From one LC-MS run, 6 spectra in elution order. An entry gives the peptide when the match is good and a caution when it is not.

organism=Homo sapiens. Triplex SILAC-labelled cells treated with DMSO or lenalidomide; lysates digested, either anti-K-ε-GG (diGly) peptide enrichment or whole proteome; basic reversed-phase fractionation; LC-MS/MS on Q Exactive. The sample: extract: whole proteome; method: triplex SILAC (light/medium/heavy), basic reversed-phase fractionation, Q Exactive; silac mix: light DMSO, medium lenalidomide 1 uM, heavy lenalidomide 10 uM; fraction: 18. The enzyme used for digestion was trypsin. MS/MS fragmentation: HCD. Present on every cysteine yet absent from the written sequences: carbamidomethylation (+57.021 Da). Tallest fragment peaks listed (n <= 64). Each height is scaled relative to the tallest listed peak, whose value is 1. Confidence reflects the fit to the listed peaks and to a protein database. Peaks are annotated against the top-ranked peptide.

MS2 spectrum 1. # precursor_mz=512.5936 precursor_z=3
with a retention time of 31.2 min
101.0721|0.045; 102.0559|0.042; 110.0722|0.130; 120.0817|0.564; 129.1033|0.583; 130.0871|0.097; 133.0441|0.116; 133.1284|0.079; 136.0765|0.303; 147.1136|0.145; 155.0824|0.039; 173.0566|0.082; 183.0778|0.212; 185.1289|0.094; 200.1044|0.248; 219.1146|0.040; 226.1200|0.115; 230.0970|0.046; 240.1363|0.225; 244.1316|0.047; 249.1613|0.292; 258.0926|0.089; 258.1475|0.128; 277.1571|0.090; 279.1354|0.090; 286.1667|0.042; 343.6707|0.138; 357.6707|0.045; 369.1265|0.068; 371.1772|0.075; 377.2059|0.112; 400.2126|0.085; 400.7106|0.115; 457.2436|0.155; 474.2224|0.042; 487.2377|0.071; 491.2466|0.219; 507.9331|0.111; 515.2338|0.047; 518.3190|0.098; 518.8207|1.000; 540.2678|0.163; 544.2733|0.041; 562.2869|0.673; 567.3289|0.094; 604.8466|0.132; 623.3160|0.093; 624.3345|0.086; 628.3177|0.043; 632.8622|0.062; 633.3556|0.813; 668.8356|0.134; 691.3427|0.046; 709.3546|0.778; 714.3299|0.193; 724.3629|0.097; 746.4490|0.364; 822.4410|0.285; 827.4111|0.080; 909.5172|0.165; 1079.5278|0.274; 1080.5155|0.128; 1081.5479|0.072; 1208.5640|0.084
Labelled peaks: 147.1136 y1 +K, 377.2059 y3 +TE, 491.2466 y4 +N, 562.2869 y5 +A, 709.3546 y6 +F, 822.4410 y7 +L, 1079.5278 y9 +PC, 540.2678 y9^2, 1208.5640 y10 +E, 668.8356 y11^2 +K, 200.1044 b2 +AQ, 457.2436 b4 +KE, 714.3299 b6 +PC, 357.6707 b6^2, 827.4111 b7 +L, 129.1033 y1-18, 130.0871 y1-17, 258.1475 y2-18, 474.2224 y4-17, 544.2733 y5-18, 691.3427 y6-18, 183.0778 b2-17, 219.1146 internal FA, 230.0970 internal PC-28, 258.0926 internal PC, 371.1772 internal PCL, 515.2338 internal KEPC, 101.0721 Q immonium, 102.0559 E immonium, 120.0817 F immonium, 133.0441 C(cam) immonium
Top candidate: AQKEPCLFANTEK (high, 99%)
Mods: only the fixed ones; Error: +9.1 ppm; Stretches of unproven order: A1-Q2, P5-C6, T11-E12

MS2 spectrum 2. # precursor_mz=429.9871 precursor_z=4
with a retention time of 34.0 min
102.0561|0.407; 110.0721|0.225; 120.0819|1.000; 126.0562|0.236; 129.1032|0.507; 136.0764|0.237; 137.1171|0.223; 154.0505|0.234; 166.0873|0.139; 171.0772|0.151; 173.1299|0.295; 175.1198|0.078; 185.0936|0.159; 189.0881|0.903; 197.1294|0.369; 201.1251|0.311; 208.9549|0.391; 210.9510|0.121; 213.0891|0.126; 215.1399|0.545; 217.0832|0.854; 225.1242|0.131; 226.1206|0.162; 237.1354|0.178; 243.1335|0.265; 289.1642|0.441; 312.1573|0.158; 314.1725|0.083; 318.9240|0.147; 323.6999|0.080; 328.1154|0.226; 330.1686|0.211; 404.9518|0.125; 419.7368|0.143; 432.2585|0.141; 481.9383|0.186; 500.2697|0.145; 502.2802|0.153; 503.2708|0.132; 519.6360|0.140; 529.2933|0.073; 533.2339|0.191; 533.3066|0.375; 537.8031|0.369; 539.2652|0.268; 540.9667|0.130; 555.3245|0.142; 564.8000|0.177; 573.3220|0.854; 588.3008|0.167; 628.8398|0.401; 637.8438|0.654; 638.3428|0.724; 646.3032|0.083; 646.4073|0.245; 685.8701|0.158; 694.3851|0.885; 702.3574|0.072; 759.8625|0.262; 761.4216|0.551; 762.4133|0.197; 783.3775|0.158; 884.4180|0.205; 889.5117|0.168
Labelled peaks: 432.2585 y3 +ERK, 533.3066 y4 +T, 323.6999 y5^2 +L, 761.4216 y6 +D, 889.5117 y7 +K, 502.2802 y8^2 +N, 537.8031 y9^2 +A, 573.3220 y10^2 +A, 637.8438 y11^2 +E, 694.3851 y12^2 +L, 201.1251 b2 +LS, 330.1686 b3 +E, 129.1032 y1-18, 529.2933 y9-17^2, 628.8398 y11-18^2, 685.8701 y12-17^2, 312.1573 b3-18, 173.1299 a2, 314.1725 internal LEA, 102.0561 E immonium, 638.3428 y11^2+i
Top candidate: LSELEAANKDLTERK (high, 99%)
Mods: none; Error: +8.1 ppm; Stretches of unproven order: L1-S2, E13-K15

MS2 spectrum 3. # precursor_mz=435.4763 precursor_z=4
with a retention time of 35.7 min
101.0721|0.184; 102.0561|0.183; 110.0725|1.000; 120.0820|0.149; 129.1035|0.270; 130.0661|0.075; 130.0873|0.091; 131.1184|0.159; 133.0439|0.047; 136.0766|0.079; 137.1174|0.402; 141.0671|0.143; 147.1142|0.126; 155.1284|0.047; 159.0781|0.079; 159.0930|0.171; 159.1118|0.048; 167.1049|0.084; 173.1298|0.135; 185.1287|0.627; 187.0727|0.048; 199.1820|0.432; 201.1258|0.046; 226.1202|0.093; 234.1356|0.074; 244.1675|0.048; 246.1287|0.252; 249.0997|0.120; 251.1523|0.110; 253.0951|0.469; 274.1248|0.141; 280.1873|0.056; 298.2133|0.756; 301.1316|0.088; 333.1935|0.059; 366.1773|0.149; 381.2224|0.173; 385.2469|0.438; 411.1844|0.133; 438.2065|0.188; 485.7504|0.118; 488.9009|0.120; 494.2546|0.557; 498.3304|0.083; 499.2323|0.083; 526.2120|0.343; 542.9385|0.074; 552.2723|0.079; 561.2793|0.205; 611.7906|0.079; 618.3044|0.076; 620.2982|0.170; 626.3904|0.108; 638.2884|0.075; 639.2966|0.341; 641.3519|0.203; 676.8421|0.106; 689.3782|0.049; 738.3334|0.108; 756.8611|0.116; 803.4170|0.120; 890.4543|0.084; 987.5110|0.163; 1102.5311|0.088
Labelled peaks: 147.1142 y1 +K, 333.1935 y2 +W, 561.2793 y4 +NN, 689.3782 y5 +K, 803.4170 y6 +N, 890.4543 y7 +S, 987.5110 y8 +P, 494.2546 y8^2, 1102.5311 y9 +D, 620.2982 y10^2 +H, 676.8421 y11^2 +L, 756.8611 y12^2 +C, 129.1035 y1-18, 130.0873 y1-17, 485.7504 y8-17^2, 611.7906 y10-17^2, 199.1820 a2, 366.1773 internal LHD, 411.1844 internal CLH, 526.2120 internal CLHD, 110.0725 H immonium, 133.0439 C(cam) immonium, 159.0930 W immonium
Top candidate: LLCLHDPSNKNNWK (high, 99%)
Mods: only the fixed ones; Error: +8.0 ppm; Stretches of unproven order: none

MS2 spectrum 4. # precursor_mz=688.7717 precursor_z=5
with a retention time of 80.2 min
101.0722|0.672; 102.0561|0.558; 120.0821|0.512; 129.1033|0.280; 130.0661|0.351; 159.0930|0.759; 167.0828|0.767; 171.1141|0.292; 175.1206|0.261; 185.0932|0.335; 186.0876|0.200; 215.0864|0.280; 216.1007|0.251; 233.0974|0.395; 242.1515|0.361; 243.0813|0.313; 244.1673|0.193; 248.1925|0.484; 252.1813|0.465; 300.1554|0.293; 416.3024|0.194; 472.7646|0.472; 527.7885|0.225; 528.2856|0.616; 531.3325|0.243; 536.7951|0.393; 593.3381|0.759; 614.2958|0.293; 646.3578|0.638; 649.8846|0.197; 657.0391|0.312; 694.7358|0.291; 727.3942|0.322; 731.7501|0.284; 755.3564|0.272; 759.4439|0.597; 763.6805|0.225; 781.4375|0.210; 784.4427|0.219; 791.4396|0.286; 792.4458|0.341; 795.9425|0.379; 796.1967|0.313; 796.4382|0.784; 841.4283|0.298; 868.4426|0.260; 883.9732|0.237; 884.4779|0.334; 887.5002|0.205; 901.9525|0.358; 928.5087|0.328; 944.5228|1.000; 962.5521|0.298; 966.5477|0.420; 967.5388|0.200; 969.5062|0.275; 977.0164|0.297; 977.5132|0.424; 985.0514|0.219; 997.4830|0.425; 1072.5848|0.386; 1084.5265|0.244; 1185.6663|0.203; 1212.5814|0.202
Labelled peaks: 175.1206 y1 +R, 416.3024 y3 +IK, 531.3325 y4 +D, 646.3578 y5 +D, 759.4439 y6 +L, 887.5002 y7 +Q, 944.5228 y8 +G, 472.7646 y8^2, 1072.5848 y9 +Q, 536.7951 y9^2, 1185.6663 y10 +L, 593.3381 y10^2, 649.8846 y11^2 +L, 928.5087 y15^2, 985.0514 y16^2 +I, 657.0391 y16^3, 694.7358 y17^3 +L, 527.7885 y9-18^2, 528.2856 y9-17^2, 791.4396 y13-17^2, 243.0813 b2-18, 755.3564 b6-18, 868.4426 b7-18, 997.4830 b8-18, 1084.5265 b9-18, 1212.5814 b10-18, 969.5062 b16-18^2, 102.0561 a1, 233.0974 a2, 186.0876 internal QG, 216.1007 internal SQ, 242.1515 internal QL, 101.0722 Q immonium, 159.0930 W immonium
Top candidate: EMENLRLESQQLIEKNWLLQGQLDDIKR (fairly high, 90%)
Mods: none; Error: +8.5 ppm; Stretches of unproven order: E1-Q11, E14-W17, I26-K27

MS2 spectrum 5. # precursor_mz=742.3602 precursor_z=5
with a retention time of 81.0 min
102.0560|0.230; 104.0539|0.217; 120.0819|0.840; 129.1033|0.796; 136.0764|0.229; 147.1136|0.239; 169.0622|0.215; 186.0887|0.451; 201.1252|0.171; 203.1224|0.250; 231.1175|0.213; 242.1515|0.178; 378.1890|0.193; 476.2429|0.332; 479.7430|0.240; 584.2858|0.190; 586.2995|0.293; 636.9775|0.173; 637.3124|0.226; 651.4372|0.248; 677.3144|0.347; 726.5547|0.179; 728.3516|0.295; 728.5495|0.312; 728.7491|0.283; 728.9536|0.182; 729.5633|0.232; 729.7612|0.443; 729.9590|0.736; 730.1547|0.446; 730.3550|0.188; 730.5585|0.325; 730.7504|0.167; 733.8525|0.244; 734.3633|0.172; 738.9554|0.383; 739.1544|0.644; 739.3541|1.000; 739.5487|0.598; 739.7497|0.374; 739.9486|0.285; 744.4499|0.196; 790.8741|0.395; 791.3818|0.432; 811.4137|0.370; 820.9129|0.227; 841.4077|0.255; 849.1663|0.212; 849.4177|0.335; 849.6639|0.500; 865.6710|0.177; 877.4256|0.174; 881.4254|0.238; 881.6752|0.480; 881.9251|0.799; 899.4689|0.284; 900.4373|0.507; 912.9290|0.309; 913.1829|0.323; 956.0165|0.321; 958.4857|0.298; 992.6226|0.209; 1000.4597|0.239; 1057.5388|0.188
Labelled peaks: 147.1136 y1 +K, 476.2429 y8^2, 584.2858 y10^2 +SE, 677.3144 y12^2 +GE, 733.8525 y13^2 +L, 790.8741 y14^2 +N, 636.9775 y17^3 +AEK, 186.0887 b2 +AN, 1000.4597 b17^2, 129.1033 y1-18, 201.1252 y2-17, 169.0622 b2-17, 738.9554 precursor-17^5, 102.0560 E immonium, 104.0539 M immonium, 637.3124 y17^3+i, 739.1544 precursor-17^5+i, 739.3541 precursor-17^5+2i, 739.5487 precursor-17^5+3i, 791.3818 y14^2+i
Top candidate: ANEDELKRLDEELEDAEKNLGESEIRDAMM(ox)AK (low, 50%) or ANEDELKRLDEELEDAEKNLGESEIRDAM(ox)MAK (low, 40%)
Same sequence; the site is what is uncertain.

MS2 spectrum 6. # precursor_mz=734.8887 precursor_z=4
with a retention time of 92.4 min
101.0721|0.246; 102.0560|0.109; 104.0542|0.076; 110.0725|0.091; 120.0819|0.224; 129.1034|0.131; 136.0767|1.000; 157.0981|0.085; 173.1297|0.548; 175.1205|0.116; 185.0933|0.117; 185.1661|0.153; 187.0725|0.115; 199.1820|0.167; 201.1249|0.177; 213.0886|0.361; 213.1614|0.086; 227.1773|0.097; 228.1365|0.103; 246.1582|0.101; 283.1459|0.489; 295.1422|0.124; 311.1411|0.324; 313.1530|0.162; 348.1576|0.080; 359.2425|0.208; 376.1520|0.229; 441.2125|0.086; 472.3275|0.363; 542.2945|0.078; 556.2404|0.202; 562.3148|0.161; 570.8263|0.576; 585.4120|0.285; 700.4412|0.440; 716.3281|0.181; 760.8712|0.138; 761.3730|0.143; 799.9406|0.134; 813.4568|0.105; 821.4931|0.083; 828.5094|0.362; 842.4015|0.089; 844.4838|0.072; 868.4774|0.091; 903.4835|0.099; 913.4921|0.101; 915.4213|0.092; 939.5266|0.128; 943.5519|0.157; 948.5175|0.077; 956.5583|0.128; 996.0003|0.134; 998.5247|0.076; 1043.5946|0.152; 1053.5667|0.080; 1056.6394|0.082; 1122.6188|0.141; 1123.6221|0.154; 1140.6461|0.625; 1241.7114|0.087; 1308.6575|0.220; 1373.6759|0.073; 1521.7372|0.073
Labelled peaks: 175.1205 y1 +R, 246.1582 y2 +A, 359.2425 y3 +L, 472.3275 y4 +L, 585.4120 y5 +I, 700.4412 y6 +D, 956.5583 y8 +QQ, 1043.5946 y9 +S, 1140.6461 y10 +P, 570.8263 y10^2, 311.1411 b2 +YF, 1308.6575 b11, 760.8712 b13^2 +PD, 842.4015 b14^2 +Y, 939.5266 y8-17, 1123.6221 y10-17, 562.3148 y10-17^2, 283.1459 a2, 157.0981 internal PS-28, 185.0933 internal PS, 187.0725 internal GE, 199.1820 internal IL-28, 213.0886 internal PD, 227.1773 internal IL, 228.1365 internal NL, 295.1422 internal PSQ-18, 313.1530 internal PSQ, 376.1520 internal PDY, 441.2125 internal PSQQ, 556.2404 internal PSQQD, 101.0721 Q immonium, 102.0560 E immonium, 120.0819 F immonium, 136.0767 Y immonium, 761.3730 b13^2+i
Top candidate: YFLDNLDKLGEPDYIPSQQDILLAR (high, 99%)
Mods: none; Error: +9.9 ppm; Stretches of unproven order: Y1-F2, L3-E11, P12-D13